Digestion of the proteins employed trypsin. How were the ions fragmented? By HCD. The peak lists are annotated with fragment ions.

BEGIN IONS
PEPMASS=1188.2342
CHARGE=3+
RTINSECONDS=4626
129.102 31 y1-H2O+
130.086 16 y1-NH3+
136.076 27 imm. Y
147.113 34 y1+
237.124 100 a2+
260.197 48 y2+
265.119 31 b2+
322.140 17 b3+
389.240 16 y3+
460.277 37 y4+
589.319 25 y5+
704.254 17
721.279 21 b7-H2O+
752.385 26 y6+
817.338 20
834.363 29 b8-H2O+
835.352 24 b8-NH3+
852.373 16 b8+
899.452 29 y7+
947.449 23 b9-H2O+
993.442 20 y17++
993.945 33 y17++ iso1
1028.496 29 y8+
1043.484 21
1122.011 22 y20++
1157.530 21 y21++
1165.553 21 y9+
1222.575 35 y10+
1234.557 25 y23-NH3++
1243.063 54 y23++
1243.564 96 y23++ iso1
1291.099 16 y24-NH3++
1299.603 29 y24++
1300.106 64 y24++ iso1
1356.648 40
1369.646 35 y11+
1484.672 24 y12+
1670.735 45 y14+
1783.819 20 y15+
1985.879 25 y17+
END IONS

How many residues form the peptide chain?
A total of 33 residues.

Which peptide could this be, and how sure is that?
TYGSNSELLLGNAGTVSDLGEDFGHEFYEAELK [fairly confident]

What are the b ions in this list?
b2, b3 and b8.

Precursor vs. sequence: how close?
The calculated m/z comes out at 1188.2214, for an error of +10.8 ppm.